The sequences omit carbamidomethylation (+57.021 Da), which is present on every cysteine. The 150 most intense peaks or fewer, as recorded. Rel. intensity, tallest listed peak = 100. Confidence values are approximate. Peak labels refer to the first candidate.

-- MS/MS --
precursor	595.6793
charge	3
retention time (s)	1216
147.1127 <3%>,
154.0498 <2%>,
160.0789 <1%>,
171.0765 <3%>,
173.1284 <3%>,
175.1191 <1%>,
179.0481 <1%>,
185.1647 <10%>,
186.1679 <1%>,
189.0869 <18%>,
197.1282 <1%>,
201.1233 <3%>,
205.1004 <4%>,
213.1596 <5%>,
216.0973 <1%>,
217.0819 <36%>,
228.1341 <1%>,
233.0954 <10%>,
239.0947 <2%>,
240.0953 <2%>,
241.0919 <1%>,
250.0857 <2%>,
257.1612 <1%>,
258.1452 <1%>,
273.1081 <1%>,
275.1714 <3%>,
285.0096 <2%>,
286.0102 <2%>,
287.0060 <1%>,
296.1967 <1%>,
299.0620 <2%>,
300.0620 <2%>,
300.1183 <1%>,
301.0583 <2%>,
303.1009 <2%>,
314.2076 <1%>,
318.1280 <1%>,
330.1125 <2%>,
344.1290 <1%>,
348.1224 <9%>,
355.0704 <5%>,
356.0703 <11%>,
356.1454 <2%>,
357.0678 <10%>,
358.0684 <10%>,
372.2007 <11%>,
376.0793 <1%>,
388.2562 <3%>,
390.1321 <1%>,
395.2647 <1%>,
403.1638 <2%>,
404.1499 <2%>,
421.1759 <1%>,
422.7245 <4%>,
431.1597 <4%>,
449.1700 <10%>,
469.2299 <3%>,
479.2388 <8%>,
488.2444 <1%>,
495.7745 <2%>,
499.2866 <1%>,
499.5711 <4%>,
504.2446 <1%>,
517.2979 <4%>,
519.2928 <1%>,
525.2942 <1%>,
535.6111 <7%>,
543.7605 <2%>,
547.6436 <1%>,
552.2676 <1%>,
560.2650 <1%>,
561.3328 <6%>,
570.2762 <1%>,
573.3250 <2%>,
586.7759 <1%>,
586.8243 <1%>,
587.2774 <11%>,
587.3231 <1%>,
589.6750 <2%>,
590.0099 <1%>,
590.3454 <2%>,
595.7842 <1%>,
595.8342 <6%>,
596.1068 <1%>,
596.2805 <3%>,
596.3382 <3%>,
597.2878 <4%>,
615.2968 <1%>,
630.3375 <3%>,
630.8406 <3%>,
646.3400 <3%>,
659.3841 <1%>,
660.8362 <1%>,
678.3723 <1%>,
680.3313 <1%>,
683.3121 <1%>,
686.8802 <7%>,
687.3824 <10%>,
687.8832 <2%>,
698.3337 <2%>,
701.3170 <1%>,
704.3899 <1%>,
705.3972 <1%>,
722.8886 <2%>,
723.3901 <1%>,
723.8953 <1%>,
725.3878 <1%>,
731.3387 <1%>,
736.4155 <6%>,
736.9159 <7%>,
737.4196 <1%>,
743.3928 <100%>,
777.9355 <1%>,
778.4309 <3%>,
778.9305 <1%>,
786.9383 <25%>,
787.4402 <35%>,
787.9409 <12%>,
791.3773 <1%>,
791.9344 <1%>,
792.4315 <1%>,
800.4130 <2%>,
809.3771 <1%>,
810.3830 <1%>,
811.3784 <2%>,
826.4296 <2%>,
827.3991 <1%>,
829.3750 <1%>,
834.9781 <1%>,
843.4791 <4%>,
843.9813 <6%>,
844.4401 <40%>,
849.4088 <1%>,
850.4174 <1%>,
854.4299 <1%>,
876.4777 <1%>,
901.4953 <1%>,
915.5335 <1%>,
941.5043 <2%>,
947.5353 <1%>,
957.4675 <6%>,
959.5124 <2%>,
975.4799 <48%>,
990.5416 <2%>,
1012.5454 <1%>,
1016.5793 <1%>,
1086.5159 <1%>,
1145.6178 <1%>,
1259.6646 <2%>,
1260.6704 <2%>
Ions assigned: 787.4402 y_13^2 13C | 786.9383 y_13^2 | 787.9409 y_13^2 13C2 | 185.1647 a_2 | 687.3824 y_11^2 13C | 736.9159 y_12^2 13C | 686.8802 y_11^2 | 736.4155 y_12^2 | 843.9813 y_14^2 13C | 213.1596 b_2 | 843.4791 y_14^2 | 147.1127 y_1 | 630.3375 y_10^2 | 630.8406 y_10^2 13C | 778.4309 y_13-17^2 | 687.8832 y_11^2 13C2 | 1259.6646 y_10 | 590.3454 precursor-18^3 13C2 | 589.6750 precursor-18^3 | 1260.6704 y_10 13C | 778.9305 y_13-17^2 13C | 590.0099 precursor-18^3 13C | 314.2076 b_3 | 659.3841 y_5 | 296.1967 b_3-18 | 737.4196 y_12^2 13C2 | 1016.5793 y_8 | 915.5335 y_7 | 777.9355 y_13-18^2 | 186.1679 a_2 13C | 678.3723 y_11-17^2 | 395.2647 b_4-18 | 257.1612 y_4-17^2 | 1145.6178 y_9
Possible identities: {"VLTVINQ(+0.98)TQKENLRK": "about even, 45%", "VLTVIN(+0.98)QTQKENLRK": "about even, 40%", "something unlisted": "less likely, 15%"}
These differ only in where the modification sits.
From protein: Large ribosomal subunit protein uL29 (RPL35, P42766) | Taxon: Homo sapiens | Precursor neutral mass: 1784.016 Da

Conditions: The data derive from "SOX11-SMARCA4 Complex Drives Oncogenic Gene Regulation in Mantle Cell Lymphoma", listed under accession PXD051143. Sample source (organism): Homo sapiens. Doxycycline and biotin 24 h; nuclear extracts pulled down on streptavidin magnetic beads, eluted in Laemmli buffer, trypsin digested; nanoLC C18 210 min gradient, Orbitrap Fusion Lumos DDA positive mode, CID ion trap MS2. The enzyme used for digestion was trypsin. The peptide ions were fragmented by HCD; the mass spectrometer was Orbitrap Fusion Lumos.